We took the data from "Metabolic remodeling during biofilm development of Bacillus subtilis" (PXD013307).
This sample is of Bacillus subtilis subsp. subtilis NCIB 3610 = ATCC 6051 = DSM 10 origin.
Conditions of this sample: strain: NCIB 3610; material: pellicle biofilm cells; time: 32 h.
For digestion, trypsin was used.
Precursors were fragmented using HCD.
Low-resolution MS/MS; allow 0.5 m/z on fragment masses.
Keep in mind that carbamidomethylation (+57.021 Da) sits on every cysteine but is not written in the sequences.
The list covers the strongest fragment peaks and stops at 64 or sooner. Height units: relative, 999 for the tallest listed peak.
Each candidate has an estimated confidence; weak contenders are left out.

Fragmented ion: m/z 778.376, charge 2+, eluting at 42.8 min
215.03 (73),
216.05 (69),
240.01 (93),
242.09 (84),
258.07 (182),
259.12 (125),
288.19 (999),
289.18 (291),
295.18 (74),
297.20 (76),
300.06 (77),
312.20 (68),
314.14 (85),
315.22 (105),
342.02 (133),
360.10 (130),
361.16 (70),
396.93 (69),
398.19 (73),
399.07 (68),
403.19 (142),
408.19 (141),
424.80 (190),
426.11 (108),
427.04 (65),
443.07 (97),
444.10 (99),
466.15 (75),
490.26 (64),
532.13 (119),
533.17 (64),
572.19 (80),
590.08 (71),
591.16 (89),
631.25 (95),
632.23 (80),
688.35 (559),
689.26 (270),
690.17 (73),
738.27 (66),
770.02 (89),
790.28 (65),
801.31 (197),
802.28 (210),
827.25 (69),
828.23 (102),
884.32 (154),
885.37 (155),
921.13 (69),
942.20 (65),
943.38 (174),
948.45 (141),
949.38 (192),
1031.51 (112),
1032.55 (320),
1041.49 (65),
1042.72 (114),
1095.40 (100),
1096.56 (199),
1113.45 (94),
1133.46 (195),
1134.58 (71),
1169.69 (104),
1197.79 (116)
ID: SGNTTFM[+15.9949]IGVEDIR
Chance of being right: 0.99
PTMs: oxidation on M7; Calculated mass: 1554.7348 Da; Share of listed intensity explained: 38%; Protein: Cyclic di-AMP receptor A (darA, P37538); Protein's organism: Bacillus subtilis; Neutral mass: 1554.737 Da
Identified fragments: b3-17 at 242.09, y2 at 288.19, b4-18 at 342.02, b4 at 360.10, y3 at 403.19, b5-18 at 443.07, b5-17 at 444.10, y4 at 532.13, b6-17 at 591.16, y5 at 631.25, y6 at 688.35, y6 13C at 689.26, b7-17 at 738.27, y7 at 801.31, y8 at 948.45, y9 at 1095.40